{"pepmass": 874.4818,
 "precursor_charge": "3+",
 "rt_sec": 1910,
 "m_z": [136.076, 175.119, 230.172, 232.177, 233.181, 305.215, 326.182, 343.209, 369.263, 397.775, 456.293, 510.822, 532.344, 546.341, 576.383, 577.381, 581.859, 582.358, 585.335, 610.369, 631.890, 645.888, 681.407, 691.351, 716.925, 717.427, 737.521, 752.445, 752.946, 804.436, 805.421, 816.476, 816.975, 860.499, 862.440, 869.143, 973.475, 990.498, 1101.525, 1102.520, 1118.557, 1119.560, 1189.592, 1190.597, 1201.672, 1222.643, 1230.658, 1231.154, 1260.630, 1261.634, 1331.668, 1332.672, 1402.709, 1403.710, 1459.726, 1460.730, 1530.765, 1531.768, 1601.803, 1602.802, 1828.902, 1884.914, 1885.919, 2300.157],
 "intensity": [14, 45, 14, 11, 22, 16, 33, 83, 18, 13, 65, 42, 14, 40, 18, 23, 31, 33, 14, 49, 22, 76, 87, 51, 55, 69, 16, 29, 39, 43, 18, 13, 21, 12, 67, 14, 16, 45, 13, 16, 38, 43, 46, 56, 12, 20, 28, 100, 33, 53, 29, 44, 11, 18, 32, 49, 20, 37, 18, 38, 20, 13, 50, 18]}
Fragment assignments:
ion	m/z
y1	175.12
y3	343.21
y4	456.29
y5	585.34
y7	805.42
y8	862.44
y9	990.50
y10	1118.56
y11	1189.59
y12	1260.63
y13	1331.67
y14	1402.71
y15	1459.73
y16	1530.77
y17	1601.80
y20	1884.91
b1	737.52
b1^2	369.26
b2^2	397.78
b4^2	510.82
b5^2	546.34
b6^2	581.86
b7^2	610.37
b8^2	645.89
b9^2	681.41
b10^2	716.93
b11^2	752.45
b12^2	816.48
y3-17	326.18
y9-17	973.48
y10-17	1101.53
immonium Y	136.08
cleaved tag	305.22
b6^2 M+1	582.36
b10^2 M+1	717.43
b11^2 M+1	752.95
b12^2 M+1	816.98
y10-17 M+1	1102.52
y10 M+1	1119.56
y11 M+1	1190.60
y13 M+1	1332.67
y14 M+1	1403.71
y15 M+1	1460.73
Best hit: (+304.21)-K(+304.21)GPEAAGAAAAQQGGYEIPAR (secure, 99%)
Elemental formula: C102[13C]14H187N29[15N]4O35; Theoretical neutral mass: 2620.4218 Da; Bond coverage: 17 of 20; Protein: Kinesin light chain 3 (KLC3, Q6P597); Position in protein: 186-206; Protein's organism: Homo sapiens

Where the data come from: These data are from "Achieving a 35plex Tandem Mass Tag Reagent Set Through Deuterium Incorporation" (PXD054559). The origin of the sample is Homo sapiens. Proteolysis was carried out with trypsin. Fragmented by HCD.